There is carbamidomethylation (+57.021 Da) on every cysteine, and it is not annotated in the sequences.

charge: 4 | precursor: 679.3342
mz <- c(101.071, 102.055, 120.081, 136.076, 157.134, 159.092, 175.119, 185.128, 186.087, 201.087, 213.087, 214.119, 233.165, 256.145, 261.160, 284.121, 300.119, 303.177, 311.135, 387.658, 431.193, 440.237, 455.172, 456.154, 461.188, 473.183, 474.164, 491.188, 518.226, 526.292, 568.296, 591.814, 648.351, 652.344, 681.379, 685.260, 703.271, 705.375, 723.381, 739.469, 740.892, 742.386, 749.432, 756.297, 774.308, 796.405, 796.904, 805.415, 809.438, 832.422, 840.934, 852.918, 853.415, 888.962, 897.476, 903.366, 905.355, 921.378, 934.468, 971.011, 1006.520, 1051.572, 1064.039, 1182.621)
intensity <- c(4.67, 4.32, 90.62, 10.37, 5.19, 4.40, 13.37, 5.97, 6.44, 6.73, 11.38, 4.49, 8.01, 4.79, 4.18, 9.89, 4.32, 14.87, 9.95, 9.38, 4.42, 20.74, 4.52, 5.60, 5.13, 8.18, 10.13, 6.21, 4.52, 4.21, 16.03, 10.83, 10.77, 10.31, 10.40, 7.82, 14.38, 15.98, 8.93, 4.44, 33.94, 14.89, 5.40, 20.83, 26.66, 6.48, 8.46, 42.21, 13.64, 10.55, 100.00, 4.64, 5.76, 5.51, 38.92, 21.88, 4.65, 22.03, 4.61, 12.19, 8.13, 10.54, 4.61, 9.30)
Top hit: QGSMSPDAFLAEANLMKQ(+0.98)LQHQRL
Posterior probability: 0.65
Not ruled out: QGSMSPDAFLAEANLMKQLQ(+0.98)HQRL, probability 0.15; QGSMSPDAFLAEANLMKQLQHQ(+0.98)RL, probability 0.10
Localization is not certain.
Observed mass: 2713.308 Da
Fragment assignments under the best match:
| m/z | ion |
|---|---|
| 840.934 | y14²⁺ |
| 120.081 | F immonium |
| 805.415 | y13²⁺ |
| 897.476 | y15²⁺ |
| 740.892 | y12²⁺ |
| 774.308 | b8 |
| 921.378 | b9 |
| 903.366 | b9-H2O |
| 756.297 | b8-H2O |
| 705.375 | y11²⁺ |
| 703.271 | b7 |
| 971.011 | y16²⁺ |
| 591.814 | y9²⁺ |
| 648.351 | y10²⁺ |
| 832.422 | y14-NH3²⁺ |
| 1051.572 | y8 |
| 681.379 | y5 |
| 474.164 | b5-NH3 |
| 284.121 | int(PDA) |
| 1182.621 | y9 |
| 796.904 | y13-NH3²⁺ |
| 473.183 | b5-H2O |
| 1006.520 | y17²⁺ |
| 685.260 | b7-H2O |
| 796.405 | y13-H2O²⁺ |
| 186.087 | b2 |
| 491.188 | b5 |
| 888.962 | y15-NH3²⁺ |
| 101.071 | a1 |
| 1064.039 | y18²⁺ |
| 526.292 | y8²⁺ |

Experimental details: The sample analysed here came from Homo sapiens. Experimental condition: strain: Jurkat; extract: K-GG peptide immunoprecipitation; method: SILAC triple labelling (light/medium/heavy), basic reversed-phase fractionation; fraction: basic reversed-phase fraction 7. Fragment ions were generated by HCD.